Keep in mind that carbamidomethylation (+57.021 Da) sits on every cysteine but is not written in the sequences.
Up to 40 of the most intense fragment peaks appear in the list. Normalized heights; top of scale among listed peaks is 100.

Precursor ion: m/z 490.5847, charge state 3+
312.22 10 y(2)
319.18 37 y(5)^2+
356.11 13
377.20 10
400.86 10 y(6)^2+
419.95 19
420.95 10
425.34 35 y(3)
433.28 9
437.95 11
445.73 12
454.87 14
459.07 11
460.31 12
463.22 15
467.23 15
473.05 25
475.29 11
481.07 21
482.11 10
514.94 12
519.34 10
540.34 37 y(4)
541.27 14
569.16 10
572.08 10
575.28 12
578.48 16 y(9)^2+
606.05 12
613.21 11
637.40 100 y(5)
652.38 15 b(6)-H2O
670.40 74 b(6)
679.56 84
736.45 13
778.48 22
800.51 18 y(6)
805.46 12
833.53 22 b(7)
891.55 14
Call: KVSPEEYPDLHR, probability 99%
PTMs: none
Formula: C65H100N18O21
Theoretical neutral mass: 1468.7310 Da
Precursor mass error: +0.8 ppm
Bonds covered: 6 of 11
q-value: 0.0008

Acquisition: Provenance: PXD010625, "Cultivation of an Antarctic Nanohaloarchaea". Sample details: run type: fraction series; organism: Candidatus Nanohaloarchaeum antarcticus with Halorubrum lacusprofundi (enrichment co-culture); material: cells (whole cell protein extract); extract: SDS-PAGE gel slice, in-gel trypsin digest; fraction: gel slice 175-315 kDa. Protease: trypsin. Instrument = Orbitrap Fusion Lumos. The fragment scans are low resolution (about ±0.5 m/z).